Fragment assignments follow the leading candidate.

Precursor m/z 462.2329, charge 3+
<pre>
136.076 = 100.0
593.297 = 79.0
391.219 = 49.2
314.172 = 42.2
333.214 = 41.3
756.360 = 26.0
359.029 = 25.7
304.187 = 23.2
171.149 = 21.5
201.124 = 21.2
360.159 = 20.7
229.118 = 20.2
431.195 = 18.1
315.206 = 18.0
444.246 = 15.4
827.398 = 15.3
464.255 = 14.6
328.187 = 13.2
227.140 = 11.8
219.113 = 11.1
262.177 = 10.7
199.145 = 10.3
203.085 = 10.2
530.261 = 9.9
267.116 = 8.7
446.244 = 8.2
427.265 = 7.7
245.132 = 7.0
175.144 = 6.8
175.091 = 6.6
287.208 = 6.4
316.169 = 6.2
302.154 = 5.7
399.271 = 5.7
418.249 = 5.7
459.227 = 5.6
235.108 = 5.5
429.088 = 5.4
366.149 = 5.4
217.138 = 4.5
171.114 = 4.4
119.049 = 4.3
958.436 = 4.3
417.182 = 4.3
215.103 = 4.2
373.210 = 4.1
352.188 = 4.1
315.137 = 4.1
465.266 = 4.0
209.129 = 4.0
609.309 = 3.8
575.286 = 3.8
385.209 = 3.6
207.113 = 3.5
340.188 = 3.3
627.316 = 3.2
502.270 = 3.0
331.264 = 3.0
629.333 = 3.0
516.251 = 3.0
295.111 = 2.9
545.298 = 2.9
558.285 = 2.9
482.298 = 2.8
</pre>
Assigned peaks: 136.076 = imm. Y; 593.297 = y5; 391.219 = y3; 314.172 = b3; 756.360 = y6; 304.187 = y2; 171.149 = a2; 201.124 = internal DL-CO; 360.159 = internal DLM; 229.118 = internal DL; 431.195 = internal DLMA; 444.246 = y4-H2O; 827.398 = y7; 328.187 = internal VDL; 199.145 = b2; 203.085 = internal MA; 267.116 = internal YM-CO; 446.244 = internal MASK(+28.03); 245.132 = internal LM; 175.091 = internal MA-CO; 316.169 = internal LMA; 459.227 = internal VDLM; 235.108 = internal AY; 366.149 = internal MAY; 217.138 = internal LM-CO; 958.436 = y8; 215.103 = internal VD; 373.210 = y3-H2O; 575.286 = y5-H2O; 207.113 = internal AY-CO; 629.333 = b6; 295.111 = internal YM
Candidate peptides:
1. VVDLMAYMASK(+28.03)E, probability 85%
Theoretical neutral mass: 1383.6778 Da
Error: -0.7 ppm
Explained intensity: 70%
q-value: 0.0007
Observed mass: 1383.677 Da
Residues the ladder does not order: M8-A9, K11-E12

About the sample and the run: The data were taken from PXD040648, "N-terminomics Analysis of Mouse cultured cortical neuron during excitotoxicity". Sample source (organism): Mus musculus. Experimental condition: strain: C57BL/6; material: primary cortical neurons (embryonic, 7 days in vitro); medium: neurobasal medium with B27; extract: N-terminal peptide enrichment (TAILS); fraction: fraction 2. Protease used: trypsin. Peptides were fragmented with HCD and the spectra were recorded on LTQ Orbitrap.